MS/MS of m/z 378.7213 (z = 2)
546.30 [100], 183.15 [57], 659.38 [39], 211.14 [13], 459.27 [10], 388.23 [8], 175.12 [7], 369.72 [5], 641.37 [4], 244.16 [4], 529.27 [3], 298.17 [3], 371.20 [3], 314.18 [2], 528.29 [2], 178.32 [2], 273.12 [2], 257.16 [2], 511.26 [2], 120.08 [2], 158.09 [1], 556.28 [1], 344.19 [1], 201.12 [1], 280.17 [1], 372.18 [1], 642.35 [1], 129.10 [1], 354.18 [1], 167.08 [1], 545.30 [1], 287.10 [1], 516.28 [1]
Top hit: PLSAGGVR (99%)
Mods: none | Chemical formula: C32H57N11O10 | Precursor error: -1.2 ppm | Intensity explained: 93% | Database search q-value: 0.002 | Neutral mass: 755.428 Da | Cleavage: one end was not made by the enzyme | Stretches of unproven order: G5-V7
Annotation: 158.09 (y1-NH3+); 175.12 (y1+); 183.15 (a2+); 201.12 (int LS); 211.14 (b2+); 257.16 (y2-NH3+); 273.12 (int SAGG); 280.17 (b3-H2O+); 298.17 (b3+); 314.18 (y3-NH3+); 369.72 (prec-H2O++); 371.20 (y4-NH3+); 388.23 (y4+); 459.27 (y5+); 528.29 (y6-H2O+); 529.27 (y6-NH3+); 546.30 (y6+); 641.37 (y7-H2O+); 659.38 (y7+)

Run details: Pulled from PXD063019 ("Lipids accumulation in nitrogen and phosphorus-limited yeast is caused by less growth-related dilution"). Species in the dataset: Yarrowia lipolytica and Rhodotorula toruloides. Conditions of this sample: strain: IFO0880; material: cells; method: label-free data-dependent acquisition, Orbitrap Fusion Lumos. Proteolysis: trypsin. Fragmentation method: HCD.